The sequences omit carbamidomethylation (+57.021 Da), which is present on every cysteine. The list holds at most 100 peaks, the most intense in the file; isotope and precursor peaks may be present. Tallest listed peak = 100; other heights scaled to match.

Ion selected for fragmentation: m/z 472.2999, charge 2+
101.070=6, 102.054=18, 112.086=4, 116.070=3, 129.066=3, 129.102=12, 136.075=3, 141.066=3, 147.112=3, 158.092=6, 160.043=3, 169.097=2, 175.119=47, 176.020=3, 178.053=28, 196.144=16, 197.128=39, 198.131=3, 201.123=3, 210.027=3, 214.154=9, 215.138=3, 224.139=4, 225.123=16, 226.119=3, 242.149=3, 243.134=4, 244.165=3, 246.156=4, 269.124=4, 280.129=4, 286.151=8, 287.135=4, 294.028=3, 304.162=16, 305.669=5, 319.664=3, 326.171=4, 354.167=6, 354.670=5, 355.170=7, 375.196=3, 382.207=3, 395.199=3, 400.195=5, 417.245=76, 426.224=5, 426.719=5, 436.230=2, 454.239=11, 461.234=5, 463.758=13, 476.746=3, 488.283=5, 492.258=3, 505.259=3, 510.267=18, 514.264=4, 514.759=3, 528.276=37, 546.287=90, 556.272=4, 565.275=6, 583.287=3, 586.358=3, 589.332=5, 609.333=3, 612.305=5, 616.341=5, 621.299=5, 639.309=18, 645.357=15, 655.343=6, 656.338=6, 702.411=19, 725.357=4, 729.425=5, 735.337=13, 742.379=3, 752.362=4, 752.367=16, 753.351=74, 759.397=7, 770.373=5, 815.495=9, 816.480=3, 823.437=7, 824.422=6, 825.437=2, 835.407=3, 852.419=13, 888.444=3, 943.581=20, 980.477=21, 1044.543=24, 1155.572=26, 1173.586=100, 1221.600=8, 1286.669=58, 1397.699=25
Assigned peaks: 102.05 is imm. E, 112.09 is imm. R-NH3, 158.09 is y1-NH3, 175.12 is y1, 246.16 is y2, 375.20 is y3, 488.28 is y4, 702.41 is y6, 815.50 is y7
Sequences that fit:
- KLTLLEAR, 0.50
- KLLLEATR, 0.40
Observed mass: 942.585 Da

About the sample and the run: The sample analysed here came from Mus musculus. Sample conditions: strain: GC-1 spermatogonial cell line; material: cell lysate; extract: anti-Flag immunoprecipitation, in-gel digest. The digesting enzyme was trypsin. Instrument: Orbitrap Fusion Lumos. Where isotope peaks gave a fragment's charge, it was converted to its singly charged m/z.